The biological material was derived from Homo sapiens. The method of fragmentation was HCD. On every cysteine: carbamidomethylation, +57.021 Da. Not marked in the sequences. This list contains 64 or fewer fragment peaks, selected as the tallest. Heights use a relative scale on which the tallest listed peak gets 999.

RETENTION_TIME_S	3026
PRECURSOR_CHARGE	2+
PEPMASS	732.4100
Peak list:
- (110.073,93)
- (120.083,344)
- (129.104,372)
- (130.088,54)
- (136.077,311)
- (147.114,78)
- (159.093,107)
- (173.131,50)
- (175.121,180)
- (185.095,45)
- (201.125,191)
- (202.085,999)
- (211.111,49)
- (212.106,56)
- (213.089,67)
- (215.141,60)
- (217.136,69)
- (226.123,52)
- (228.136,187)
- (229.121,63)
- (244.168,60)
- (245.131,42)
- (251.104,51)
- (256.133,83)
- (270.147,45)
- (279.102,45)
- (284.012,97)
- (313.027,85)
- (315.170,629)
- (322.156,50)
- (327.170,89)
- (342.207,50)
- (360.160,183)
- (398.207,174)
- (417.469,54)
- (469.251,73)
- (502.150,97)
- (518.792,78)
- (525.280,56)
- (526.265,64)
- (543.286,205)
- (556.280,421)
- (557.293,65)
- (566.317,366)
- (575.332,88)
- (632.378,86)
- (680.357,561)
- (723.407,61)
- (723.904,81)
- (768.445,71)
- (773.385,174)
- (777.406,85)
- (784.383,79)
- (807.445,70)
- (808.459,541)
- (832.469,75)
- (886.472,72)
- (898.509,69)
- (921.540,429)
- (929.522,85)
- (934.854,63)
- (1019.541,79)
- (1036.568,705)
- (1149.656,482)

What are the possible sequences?
SNLLDLKNPFFR [99%]

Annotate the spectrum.
y1 = 175.121, y4 = 566.317, y5 = 680.357, y6 = 808.459, y7 = 921.540, y8 = 1036.568, y8^2 = 518.792, y9 = 1149.656, y9^2 = 575.332, b2 = 202.085, b3 = 315.170, b5 = 543.286, b8 = 898.509, y8-17 = 1019.541, b5-18 = 525.280, b5-17 = 526.265, parent-18^2 = 723.407, parent-17^2 = 723.904, internal LD-28 = 201.125, internal NP = 212.106, internal PF-28 = 217.136, internal NL = 228.136, internal LD = 229.121, internal PF = 245.131, internal LLD = 342.207, immonium F = 120.083

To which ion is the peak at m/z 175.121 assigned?
m/z 175.121: y1, the last residue (R), charge 1+.

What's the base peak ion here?
The annotation at m/z 202.085 is b2, which stands for the first 2 residues (SN), charge 1+.

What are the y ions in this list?
y1, y4, y5, y6, y7, y8 and y9.